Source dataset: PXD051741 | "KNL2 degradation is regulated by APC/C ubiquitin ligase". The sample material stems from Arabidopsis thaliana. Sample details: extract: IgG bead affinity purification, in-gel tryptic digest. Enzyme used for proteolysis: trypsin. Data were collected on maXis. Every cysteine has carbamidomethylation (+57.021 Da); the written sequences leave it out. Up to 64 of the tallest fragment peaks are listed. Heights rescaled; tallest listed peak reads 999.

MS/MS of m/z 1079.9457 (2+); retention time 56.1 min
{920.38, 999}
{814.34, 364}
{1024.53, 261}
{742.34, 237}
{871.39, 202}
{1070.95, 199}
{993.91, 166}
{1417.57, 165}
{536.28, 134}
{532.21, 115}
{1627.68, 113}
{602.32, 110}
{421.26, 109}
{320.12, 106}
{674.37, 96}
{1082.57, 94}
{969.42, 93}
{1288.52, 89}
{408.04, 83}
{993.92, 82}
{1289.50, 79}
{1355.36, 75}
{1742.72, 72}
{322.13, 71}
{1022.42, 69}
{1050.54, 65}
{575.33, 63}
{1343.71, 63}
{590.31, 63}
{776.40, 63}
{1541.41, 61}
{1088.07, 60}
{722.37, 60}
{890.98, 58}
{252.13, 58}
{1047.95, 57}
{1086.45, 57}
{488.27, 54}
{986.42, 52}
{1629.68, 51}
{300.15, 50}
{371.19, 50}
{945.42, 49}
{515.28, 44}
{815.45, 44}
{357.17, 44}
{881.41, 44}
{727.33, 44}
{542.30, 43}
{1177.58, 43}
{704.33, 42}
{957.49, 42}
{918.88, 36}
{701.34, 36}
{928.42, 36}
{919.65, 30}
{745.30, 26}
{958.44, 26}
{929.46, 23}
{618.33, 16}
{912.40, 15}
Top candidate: DGFPDPIEGM(ox)DSCWDVFR (prob. 99%)
Molecular formula: C94H131N23O32S2; Monoisotopic mass: 2157.8772 Da; Share of listed intensity explained: 57%; Backbone bonds with an ion: 12 of 17; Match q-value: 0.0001
Ion assignments: 920.38 is y15++; 814.34 is y13++; 742.34 is b7; 871.39 is b8; 1070.95 is p-H2O++; 1417.57 is y11; 536.28 is y4; 532.21 is b5; 1627.68 is y13; 421.26 is y3; 320.12 is b3; 969.42 is y7; 1288.52 is y10; 993.92 is y16++; 1742.72 is y14; 1022.42 is y17++; 722.37 is y5; 1047.95 is p-CH4SO++; 300.15 is internal-IEG; 928.42 is b9